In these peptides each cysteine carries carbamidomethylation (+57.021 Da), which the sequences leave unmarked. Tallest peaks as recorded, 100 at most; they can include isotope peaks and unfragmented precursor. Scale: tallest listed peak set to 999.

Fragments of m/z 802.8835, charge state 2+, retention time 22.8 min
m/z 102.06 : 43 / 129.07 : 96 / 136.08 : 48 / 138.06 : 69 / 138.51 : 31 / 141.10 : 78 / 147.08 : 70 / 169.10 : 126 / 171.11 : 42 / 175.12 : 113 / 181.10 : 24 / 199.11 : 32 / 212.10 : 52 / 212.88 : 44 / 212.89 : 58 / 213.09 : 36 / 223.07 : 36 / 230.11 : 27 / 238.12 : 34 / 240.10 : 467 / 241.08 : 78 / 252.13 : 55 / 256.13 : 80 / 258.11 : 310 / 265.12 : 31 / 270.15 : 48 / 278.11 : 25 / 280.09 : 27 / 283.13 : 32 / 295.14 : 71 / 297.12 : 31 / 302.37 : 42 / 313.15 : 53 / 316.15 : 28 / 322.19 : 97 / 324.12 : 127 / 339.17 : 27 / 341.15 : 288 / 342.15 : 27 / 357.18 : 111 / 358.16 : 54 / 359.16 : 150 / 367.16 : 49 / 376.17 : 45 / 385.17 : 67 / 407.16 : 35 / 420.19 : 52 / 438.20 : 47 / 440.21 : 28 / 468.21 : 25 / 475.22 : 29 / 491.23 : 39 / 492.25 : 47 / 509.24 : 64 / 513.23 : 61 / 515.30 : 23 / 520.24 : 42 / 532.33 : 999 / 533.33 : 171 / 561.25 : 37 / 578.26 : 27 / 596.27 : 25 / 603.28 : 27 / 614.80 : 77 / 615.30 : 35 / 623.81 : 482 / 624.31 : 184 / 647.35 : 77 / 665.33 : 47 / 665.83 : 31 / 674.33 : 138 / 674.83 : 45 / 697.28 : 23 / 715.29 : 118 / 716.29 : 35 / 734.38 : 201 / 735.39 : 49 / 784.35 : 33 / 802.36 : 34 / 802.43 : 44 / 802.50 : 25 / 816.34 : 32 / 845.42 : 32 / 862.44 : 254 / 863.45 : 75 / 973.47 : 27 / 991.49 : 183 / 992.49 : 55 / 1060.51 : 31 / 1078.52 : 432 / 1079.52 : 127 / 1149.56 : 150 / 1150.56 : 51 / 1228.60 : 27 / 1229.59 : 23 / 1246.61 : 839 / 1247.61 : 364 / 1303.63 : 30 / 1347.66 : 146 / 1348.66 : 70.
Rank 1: EQTPASEQSDPIFR - almost certain
PTMs: none; Chemical formula: C68H105N19O26; Precursor error: +2.9 ppm; Explained intensity: 81%; Bond coverage: 11 of 13; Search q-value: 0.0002; Source protein: Alpha/beta fold hydrolase (JBJ86_10835, A0AAN5T166); Taxon: Legionella pneumophila; Neutral mass: 1603.752 Da
Fragment assignments: y4 at 532.33 | y11 at 1246.61 | y11²⁺ at 623.81 | b2-H2O at 240.10 | y9 at 1078.52 | y11 isotope at 1247.61 | b2 at 258.11 | b3-H2O at 341.15 | y7 at 862.44 | y6 at 734.38 | y11²⁺ isotope at 624.31 | y8 at 991.49 | y4 isotope at 533.33 | y10 at 1149.56 | b3 at 359.16 | y12 at 1347.66 | y12²⁺ at 674.33 | y9 isotope at 1079.52 | PA internal at 169.10 | y1 at 175.12 | TPAS internal at 357.18 | y2 at 322.19 | PAS internal at 256.13 | b2-NH3 at 241.08 | PA-CO internal at 141.10 | y11-H2O²⁺ at 614.80 | y5 at 647.35 | y7 isotope at 863.45 | y12 isotope at 1348.66 | PASE internal at 385.17 | b5-H2O at 509.24 | PASEQ internal at 513.23 | TPA-H2O internal at 252.13 | y8 isotope at 992.49 | y10 isotope at 1150.56 | y6 isotope at 735.39 | TPA internal at 270.15 | y12-H2O²⁺ at 665.33 | b4-H2O at 438.20 | y12²⁺ isotope at 674.83 | a1 at 102.06 | TP-CO internal at 171.11 | DP internal at 213.09 | y11-H2O²⁺ isotope at 615.30 | PAS-H2O internal at 238.12 | TP internal at 199.11 | y7-NH3 at 845.42 | y9-H2O at 1060.51 | y12-H2O²⁺ isotope at 665.83 | y8-H2O at 973.47 | b3-H2O isotope at 342.15 | a2 at 230.11 | y11-H2O at 1228.60 | b6-H2O at 596.27 | TP-H2O internal at 181.10 | y11-NH3 at 1229.59 | y4-NH3 at 515.30

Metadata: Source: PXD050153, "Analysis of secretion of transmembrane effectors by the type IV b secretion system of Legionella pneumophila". The sample originates from Legionella pneumophila. The protease here was trypsin. MS instrument: Q Exactive | fragmentation: HCD.